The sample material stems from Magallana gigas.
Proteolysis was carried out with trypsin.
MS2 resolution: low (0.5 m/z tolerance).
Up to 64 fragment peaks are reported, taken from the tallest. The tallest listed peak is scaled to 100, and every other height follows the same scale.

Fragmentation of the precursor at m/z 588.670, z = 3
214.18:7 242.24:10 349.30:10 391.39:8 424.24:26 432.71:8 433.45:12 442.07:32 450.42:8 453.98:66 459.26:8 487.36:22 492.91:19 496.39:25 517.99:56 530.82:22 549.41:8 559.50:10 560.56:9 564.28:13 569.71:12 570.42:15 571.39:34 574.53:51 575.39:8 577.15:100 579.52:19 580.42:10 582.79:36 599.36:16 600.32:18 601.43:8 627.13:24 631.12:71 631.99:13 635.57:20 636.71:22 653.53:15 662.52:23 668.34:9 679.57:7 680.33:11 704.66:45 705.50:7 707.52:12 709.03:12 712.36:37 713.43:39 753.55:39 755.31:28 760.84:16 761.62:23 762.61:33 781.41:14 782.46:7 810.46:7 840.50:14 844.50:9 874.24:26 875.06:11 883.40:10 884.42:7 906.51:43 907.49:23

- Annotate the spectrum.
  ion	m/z
y6	680.33
y8	906.51
y8^2	453.98
y9^2	517.99
y10^2	574.53
y11^2	631.12
y12^2	704.66
y13^2	760.84
b11^2	668.34
y2-H2O	242.24
b5-H2O	599.36
b5-NH3	600.32
b6-H2O	712.36
b6-NH3	713.43
precursor-H2O^3	582.79
b5-NH3 13C	601.43
y8 13C	907.49

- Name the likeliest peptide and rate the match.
  QDLFLLKPESYGILK, probability 0.99